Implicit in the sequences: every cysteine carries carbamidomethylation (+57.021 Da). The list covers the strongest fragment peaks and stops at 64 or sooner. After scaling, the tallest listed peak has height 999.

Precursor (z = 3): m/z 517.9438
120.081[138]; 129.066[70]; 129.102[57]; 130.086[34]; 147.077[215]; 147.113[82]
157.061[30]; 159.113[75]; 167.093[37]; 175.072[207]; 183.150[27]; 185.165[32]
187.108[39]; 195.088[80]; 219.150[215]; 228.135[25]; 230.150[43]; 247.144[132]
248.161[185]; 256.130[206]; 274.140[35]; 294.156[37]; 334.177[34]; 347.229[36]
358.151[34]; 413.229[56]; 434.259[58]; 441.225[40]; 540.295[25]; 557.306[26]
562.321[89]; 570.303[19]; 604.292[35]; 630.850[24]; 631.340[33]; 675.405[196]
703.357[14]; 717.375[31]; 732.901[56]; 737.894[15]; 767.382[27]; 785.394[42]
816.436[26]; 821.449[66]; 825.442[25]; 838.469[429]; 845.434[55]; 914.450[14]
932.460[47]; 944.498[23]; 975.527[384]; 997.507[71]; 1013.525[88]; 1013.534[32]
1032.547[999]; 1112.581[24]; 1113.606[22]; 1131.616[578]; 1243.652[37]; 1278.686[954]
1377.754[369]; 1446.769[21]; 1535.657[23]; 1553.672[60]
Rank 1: SSVFVGHYLQSVTK
Estimated probability: 0.99
Also possible: n/a
Modifications: none; Elemental formula: C71H110N18O21; Theoretical neutral mass: 1550.8093 Da; Precursor mass error: +0.2 ppm; Backbone bonds with an ion: 13 of 13; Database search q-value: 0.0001; Protein match: Mitochondrial import receptor subunit TOM40 homolog 1 (LOC113497931, A0A7E5VZ30); Location: 165-178; Observed mass: 1550.810 Da
Labelled peaks:
120.081[138] = F immonium; 129.066[70] = unassigned; 129.102[57] = y1-18; 130.086[34] = y1-17; 147.077[215] = a2; 147.113[82] = y1
157.061[30] = b2-18; 159.113[75] = int(SV-28); 167.093[37] = int(GH-28); 175.072[207] = b2; 183.150[27] = unassigned; 185.165[32] = unassigned
187.108[39] = int(SV); 195.088[80] = int(GH); 219.150[215] = int(VF-28); 228.135[25] = unassigned; 230.150[43] = y2-18; 247.144[132] = int(VF)
248.161[185] = y2; 256.130[206] = b3-18; 274.140[35] = b3; 294.156[37] = int(VGH); 334.177[34] = int(SVF); 347.229[36] = y3
358.151[34] = int(GHY); 413.229[56] = unassigned; 434.259[58] = y4; 441.225[40] = int(FVGH); 540.295[25] = unassigned; 557.306[26] = y10-18(2+)
562.321[89] = y5; 570.303[19] = unassigned; 604.292[35] = unassigned; 630.850[24] = unassigned; 631.340[33] = unassigned; 675.405[196] = y6
703.357[14] = b13(2+); 717.375[31] = unassigned; 732.901[56] = y13(2+); 737.894[15] = unassigned; 767.382[27] = unassigned; 785.394[42] = unassigned
816.436[26] = unassigned; 821.449[66] = y7-17; 825.442[25] = unassigned; 838.469[429] = y7; 845.434[55] = unassigned; 914.450[14] = unassigned
932.460[47] = unassigned; 944.498[23] = unassigned; 975.527[384] = y8; 997.507[71] = unassigned; 1013.525[88] = unassigned; 1013.534[32] = unassigned
1032.547[999] = y9; 1112.581[24] = unassigned; 1113.606[22] = y10-18; 1131.616[578] = y10; 1243.652[37] = unassigned; 1278.686[954] = y11
1377.754[369] = y12; 1446.769[21] = y13-18; 1535.657[23] = unassigned; 1553.672[60] = unassigned

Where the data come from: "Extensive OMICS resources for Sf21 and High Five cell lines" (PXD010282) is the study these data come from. The study covers Spodoptera frugiperda and Trichoplusia ni. For digestion, trypsin was used. The software merged each recognised isotope cluster into one peak at charge 1.